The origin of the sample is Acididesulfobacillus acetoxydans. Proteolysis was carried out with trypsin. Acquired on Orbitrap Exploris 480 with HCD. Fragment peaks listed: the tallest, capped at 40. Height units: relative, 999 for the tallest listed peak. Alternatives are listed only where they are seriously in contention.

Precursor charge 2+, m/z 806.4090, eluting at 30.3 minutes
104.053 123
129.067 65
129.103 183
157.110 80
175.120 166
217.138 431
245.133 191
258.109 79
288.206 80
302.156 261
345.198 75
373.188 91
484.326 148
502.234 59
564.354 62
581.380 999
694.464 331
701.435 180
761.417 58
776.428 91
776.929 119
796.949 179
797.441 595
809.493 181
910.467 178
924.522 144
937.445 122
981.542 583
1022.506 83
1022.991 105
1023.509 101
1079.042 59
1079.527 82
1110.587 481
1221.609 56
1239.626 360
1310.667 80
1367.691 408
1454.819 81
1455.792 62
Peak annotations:
  581.38 y5
  981.54 y9
  1110.59 y10
  217.14 a2
  1367.69 y13
  1239.63 y11
  694.46 y6
  302.16 b3
  245.13 b2
  809.49 y7
  175.12 y1
  484.33 y4
  924.52 y8
  104.05 imm M
  373.19 b4
  1310.67 y12
  157.11 y1-H2O
  288.21 y2
  258.11 internal GAE
  345.20 a4
  129.07 internal GA
  564.35 y5-NH3
  502.23 b5
  1221.61 y11-H2O
Matches:
* MLGAEEGDDLPPVLR	0.99
Formula: C69H114N18O24S
Calculated monoisotopic mass: 1610.7974 Da
Precursor error: +3.7 ppm
Bonds covered: 12 of 14
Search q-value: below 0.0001
Taxon: Acididesulfobacillus acetoxydans
Measured neutral mass: 1610.803 Da
Residues whose order the peaks leave open: M1-L2, P12-V13